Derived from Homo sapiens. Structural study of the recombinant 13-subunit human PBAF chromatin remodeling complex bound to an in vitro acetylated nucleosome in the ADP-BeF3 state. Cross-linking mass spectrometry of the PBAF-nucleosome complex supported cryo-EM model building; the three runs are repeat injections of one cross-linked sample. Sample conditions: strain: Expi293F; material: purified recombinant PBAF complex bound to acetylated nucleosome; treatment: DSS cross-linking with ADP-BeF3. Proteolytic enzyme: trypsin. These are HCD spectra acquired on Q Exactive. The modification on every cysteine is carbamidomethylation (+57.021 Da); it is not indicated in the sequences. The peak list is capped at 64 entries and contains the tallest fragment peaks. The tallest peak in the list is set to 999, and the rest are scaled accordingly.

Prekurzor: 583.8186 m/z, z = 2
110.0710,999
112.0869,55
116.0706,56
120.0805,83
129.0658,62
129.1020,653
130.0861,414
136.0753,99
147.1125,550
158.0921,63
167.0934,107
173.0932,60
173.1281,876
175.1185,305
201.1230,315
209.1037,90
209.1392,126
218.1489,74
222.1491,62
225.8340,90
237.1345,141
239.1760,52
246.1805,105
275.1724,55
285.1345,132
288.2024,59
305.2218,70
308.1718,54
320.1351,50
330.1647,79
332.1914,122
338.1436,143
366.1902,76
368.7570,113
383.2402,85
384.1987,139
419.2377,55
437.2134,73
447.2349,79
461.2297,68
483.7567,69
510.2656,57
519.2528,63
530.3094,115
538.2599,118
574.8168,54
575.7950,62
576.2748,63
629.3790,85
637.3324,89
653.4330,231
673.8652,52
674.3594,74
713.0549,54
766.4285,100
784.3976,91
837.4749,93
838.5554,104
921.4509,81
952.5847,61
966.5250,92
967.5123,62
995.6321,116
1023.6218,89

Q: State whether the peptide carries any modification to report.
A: No.

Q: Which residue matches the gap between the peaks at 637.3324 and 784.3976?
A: Spacing 147.0652 -> phenylalanine (F), residue mass 147.0684.

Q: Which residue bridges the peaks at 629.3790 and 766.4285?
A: The spacing comes out at 137.0495. That corresponds to histidine (H), residue mass 137.0589.

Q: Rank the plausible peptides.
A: SLEAHVFHVK (secure, 99%)

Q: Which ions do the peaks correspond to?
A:
| m/z | ion |
|---|---|
| 147.1125 | y1 |
| 246.1805 | y2 |
| 383.2402 | y3 |
| 530.3094 | y4 |
| 629.3790 | y5 |
| 766.4285 | y6 |
| 837.4749 | y7 |
| 419.2377 | y7²⁺ |
| 966.5250 | y8 |
| 483.7567 | y8²⁺ |
| 201.1230 | b2 |
| 330.1647 | b3 |
| 538.2599 | b5 |
| 637.3324 | b6 |
| 784.3976 | b7 |
| 921.4509 | b8 |
| 461.2297 | b8²⁺ |
| 129.1020 | y1-H2O |
| 130.0861 | y1-NH3 |
| 173.1281 | a2 |
| 510.2656 | a5 |
| 574.8168 | precursor-H2O²⁺ |
| 209.1037 | int(AH) |
| 209.1392 | int(HV-CO) |
| 237.1345 | int(HV) |
| 285.1345 | int(FH) |
| 308.1718 | int(AHV) |
| 320.1351 | int(EAH-H2O) |
| 338.1436 | int(EAH) |
| 437.2134 | int(EAHV) |
| 110.0710 | immonium H |
| 120.0805 | immonium F |

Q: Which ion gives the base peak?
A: Ion immonium H is the peak at m/z 110.0710: the immonium ion of histidine.

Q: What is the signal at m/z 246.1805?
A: m/z 246.1805 = y2; the last 2 residues (VK), charge 1+.